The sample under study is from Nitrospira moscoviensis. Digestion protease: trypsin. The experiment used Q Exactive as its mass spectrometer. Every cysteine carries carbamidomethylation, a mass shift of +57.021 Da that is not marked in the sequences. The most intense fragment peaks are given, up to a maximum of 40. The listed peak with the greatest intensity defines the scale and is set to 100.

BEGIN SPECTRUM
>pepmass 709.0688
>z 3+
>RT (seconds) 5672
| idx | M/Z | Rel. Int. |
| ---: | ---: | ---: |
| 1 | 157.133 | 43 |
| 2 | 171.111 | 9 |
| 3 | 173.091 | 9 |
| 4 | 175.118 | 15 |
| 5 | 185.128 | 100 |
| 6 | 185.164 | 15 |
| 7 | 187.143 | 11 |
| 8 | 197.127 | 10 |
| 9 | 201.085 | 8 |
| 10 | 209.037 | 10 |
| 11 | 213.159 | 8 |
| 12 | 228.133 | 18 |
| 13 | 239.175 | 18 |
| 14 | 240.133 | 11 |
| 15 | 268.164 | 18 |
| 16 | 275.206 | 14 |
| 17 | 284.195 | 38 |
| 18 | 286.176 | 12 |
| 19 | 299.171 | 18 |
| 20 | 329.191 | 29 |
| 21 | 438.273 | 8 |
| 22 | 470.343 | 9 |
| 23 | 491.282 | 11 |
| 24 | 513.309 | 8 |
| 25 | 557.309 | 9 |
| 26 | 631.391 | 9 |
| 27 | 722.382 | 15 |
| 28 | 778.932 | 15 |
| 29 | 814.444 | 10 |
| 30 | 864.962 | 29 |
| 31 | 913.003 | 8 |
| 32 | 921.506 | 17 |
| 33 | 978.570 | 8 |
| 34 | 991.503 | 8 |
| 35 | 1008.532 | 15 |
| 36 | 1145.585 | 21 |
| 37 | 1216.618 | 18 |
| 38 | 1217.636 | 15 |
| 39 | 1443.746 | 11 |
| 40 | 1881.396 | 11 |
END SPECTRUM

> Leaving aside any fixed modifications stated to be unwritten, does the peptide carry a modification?
No reportable modification.

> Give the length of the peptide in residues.
Its length is 19 residues.

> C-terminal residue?
It is lysine (K).

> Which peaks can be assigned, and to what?
a2+ at 157.133, int(AV) at 171.111, int(TA) at 173.091, b2+ at 185.128, int(VL-CO) at 185.164, int(VL) at 213.159, int(IN) at 228.133, int(LTA-H2O) at 268.164, y2+ at 275.206, b3+ at 284.195, int(LTA) at 286.176, int(AIN) at 299.171, y4+ at 491.282, y12++ at 722.382, y13++ at 778.932, y14++ at 814.444, y15++ at 864.962, y16-NH3++ at 913.003, y16++ at 921.506, y8-NH3+ at 991.503, y8+ at 1008.532, y9+ at 1145.585, y10+ at 1216.618, y12+ at 1443.746

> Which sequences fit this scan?
LAVLTAINIAHQLFESEKK
P(correct): 99%